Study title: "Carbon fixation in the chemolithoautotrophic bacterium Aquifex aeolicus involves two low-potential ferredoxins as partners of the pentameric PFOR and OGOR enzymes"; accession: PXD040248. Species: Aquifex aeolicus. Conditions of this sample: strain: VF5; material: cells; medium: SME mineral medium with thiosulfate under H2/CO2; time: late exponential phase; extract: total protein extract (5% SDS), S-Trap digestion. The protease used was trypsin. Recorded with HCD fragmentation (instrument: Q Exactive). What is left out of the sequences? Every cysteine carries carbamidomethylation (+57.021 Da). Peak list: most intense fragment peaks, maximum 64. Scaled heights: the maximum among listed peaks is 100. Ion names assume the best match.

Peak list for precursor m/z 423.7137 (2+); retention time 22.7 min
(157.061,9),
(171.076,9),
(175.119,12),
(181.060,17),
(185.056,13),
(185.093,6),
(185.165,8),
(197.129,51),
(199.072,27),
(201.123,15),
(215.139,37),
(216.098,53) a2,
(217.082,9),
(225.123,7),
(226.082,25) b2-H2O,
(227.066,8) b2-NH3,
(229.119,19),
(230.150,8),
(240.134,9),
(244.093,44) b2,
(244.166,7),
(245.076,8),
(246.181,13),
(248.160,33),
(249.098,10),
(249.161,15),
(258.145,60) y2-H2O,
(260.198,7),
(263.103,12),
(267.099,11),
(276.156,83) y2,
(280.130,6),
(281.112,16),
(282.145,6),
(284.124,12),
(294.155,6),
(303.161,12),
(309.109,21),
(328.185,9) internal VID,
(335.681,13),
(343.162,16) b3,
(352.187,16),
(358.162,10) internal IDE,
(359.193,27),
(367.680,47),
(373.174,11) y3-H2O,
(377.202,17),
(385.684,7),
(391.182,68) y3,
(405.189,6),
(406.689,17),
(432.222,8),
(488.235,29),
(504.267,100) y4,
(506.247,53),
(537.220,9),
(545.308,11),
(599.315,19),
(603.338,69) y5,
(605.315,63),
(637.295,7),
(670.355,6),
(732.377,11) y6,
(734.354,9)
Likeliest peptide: NEVIDEK (high)
Modified residues: none; Mass error: -0.3 ppm; Share of listed intensity explained: 41%; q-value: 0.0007; Organism: Aquifex aeolicus; Stretches of unproven order: E6-K7